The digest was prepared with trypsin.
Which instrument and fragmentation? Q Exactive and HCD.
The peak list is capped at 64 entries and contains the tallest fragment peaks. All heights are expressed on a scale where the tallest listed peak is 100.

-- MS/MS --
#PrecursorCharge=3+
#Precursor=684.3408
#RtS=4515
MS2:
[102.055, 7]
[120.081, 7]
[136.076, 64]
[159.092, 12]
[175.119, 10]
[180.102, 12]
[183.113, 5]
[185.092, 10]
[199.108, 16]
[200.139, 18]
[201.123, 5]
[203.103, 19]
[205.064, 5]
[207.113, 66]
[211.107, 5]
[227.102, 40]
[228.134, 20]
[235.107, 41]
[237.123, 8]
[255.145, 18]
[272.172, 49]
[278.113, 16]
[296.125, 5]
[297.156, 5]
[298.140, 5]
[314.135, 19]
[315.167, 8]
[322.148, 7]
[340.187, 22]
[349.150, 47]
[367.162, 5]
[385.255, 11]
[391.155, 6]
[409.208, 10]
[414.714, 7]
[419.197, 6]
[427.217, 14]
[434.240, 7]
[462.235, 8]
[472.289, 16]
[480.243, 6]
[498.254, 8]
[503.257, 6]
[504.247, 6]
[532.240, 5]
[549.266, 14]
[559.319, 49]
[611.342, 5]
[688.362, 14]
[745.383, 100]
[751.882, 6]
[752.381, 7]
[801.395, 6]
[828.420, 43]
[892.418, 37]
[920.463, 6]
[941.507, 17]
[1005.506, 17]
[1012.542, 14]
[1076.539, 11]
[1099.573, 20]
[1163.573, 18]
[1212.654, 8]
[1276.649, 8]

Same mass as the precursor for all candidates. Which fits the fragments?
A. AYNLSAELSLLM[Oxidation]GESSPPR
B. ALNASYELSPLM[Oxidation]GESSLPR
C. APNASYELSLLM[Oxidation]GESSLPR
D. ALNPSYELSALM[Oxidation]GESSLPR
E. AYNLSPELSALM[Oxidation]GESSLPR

E
b and y ions with a match: 7 for A, 10 for B, 10 for C, 13 for D and 18 for E.

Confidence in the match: 0.99
Matched peaks:
- 175.12: y1+
- 272.17: y2+
- 385.26: y3+
- 472.29: y4+
- 559.32: y5+
- 688.36: y6+
- 745.38: y7+
- 892.42: y8+
- 1005.51: y9+
- 503.26: y9++
- 1076.54: y10+
- 1163.57: y11+
- 1276.65: y12+
- 751.88: y14++
- 235.11: b2+
- 349.15: b3+
- 462.24: b4+
- 549.27: b5+
- 255.15: y2-NH3+
- 228.13: y4-NH3++
- 828.42: y8-CH4SO+
- 941.51: y9-CH4SO+
- 1012.54: y10-CH4SO+
- 1099.57: y11-CH4SO+
- 1212.65: y12-CH4SO+
- 532.24: b5-NH3+
- 207.11: a2+
- 434.24: a4+
- 183.11: internal LS-H2O
- 185.09: internal SP
- 199.11: internal PE-CO
- 201.12: internal LS
- 205.06: internal M[Oxidation]G
- 227.10: internal PE
- 278.11: internal YN
- 296.13: internal SPE-H2O
- 297.16: internal NLS-H2O
- 314.14: internal SPE
- 315.17: internal NLS
- 340.19: internal PEL
- 419.20: internal SALM[Oxidation]
- 427.22: internal LSPE
- 498.25: internal PELSA
- 611.34: internal PELSAL
- 102.06: immonium E
- 136.08: immonium Y
- 752.38: y14++ isotope